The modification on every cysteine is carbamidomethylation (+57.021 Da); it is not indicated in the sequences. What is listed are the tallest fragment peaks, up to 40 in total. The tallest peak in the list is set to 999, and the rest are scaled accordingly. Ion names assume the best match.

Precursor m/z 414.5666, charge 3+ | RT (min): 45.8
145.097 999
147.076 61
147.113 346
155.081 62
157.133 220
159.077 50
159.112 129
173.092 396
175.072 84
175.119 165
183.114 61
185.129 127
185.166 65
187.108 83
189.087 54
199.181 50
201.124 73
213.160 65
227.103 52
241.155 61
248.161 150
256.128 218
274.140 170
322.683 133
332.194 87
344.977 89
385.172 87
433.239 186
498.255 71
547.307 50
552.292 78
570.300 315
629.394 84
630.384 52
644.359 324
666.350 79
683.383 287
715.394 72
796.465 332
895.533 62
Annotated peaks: a2 at 145.097 | int(SS-CO) at 147.076 | y1 at 147.113 | b2-H2O at 155.081 | int(AS) at 159.077 | int(SV-CO) at 159.112 | b2 at 173.092 | int(SS) at 175.072 | int(VL-CO) at 185.166 | int(SV) at 187.108 | int(VL) at 213.160 | int(SSV-H2O) at 256.128 | int(SSV) at 274.140 | y3 at 332.194 | y4 at 433.239 | y5-H2O at 552.292 | y5 at 570.300 | y6-NH3 at 666.350 | y6 at 683.383 | y7 at 796.465 | y8 at 895.533
Suggested sequence: TASSVLLHTGQK (prob. 0.99)
Mods: none
Calculated mass: 1240.6776 Da
Precursor mass error: +0.3 ppm
Cleavages seen: 8 of 11
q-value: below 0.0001
Source protein: Aldo-keto reductase family 1 member A1 (Akr1a1, P51635)
Residues: 2-13
Species: Rattus norvegicus
Measured neutral mass: 1240.678 Da

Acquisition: Organism of origin: Rattus norvegicus. The sample: strain: Sprague-Dawley; material: liver; treatment: disulfiram; dose: 100 mg/kg body weight; medium: standard diet; time: 12 weeks. Enzyme used for proteolysis: trypsin. The instrument was Q Exactive, and the fragmentation method was HCD.